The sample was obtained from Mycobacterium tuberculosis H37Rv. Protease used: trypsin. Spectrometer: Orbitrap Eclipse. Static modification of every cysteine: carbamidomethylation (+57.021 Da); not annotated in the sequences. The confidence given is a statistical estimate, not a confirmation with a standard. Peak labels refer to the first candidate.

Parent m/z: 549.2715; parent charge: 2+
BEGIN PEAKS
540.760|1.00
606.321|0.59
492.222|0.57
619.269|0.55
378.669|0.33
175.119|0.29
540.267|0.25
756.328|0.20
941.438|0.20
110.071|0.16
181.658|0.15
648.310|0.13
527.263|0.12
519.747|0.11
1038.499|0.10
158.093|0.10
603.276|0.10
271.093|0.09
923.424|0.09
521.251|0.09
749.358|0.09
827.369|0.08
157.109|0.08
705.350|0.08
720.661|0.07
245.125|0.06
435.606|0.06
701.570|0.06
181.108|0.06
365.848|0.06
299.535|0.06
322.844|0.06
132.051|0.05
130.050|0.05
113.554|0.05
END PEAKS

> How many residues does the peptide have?
A total of 10 residues.

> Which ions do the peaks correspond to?
y1+ = 175.119, y6+ = 606.321, y9+ = 941.438, b4+ = 492.222, b6+ = 648.310, b7+ = 749.358, b9+ = 923.424, y1-H2O+ = 157.109, y1-NH3+ = 158.093, y2-NH3+ = 245.125, p-H2O++ = 540.267, p-NH3++ = 540.760

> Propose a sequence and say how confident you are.
1) RGYDGVTSSR - very high

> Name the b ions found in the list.
b4, b6, b7 and b9.

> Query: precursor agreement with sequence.
The theoretical value, m/z 549.2703, yields a relative error of +2.1 ppm.

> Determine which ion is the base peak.
Identity of m/z 540.760: p-NH3++ - the whole peptide after loss of ammonia.

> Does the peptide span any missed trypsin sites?
n = 1; after R1.